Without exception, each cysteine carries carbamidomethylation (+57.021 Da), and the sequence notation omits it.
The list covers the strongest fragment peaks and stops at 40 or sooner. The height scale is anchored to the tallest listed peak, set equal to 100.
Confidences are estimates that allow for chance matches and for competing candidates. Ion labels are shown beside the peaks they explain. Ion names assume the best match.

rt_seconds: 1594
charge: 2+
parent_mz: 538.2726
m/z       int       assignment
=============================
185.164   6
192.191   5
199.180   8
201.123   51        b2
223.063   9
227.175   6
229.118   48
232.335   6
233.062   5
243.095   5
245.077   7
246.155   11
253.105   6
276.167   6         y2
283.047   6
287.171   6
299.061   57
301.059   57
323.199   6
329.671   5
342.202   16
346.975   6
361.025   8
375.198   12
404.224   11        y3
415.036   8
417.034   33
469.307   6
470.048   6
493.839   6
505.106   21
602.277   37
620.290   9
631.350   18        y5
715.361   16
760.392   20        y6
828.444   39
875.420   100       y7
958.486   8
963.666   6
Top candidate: SLDENLQTR
Probability correct: 99%
Monoisotopic mass: 1074.5306 Da
Precursor mass error: +0.1 ppm
Intensity explained: 29%
Cleavages seen: 5 of 8
Protein: ABC1 atypical kinase-like domain-containing protein (CTHT_0062970, G0SE96)
Precursor neutral mass: 1074.531 Da
Residues the ladder does not order: S1-L2, N5-L6, T8-R9

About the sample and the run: Taxon: Thermochaetoides thermophila. Sample details: material: purified mitochondrial complex I. Cleaved with trypsin. Acquisition details: instrument Orbitrap Fusion Lumos, fragmentation HCD.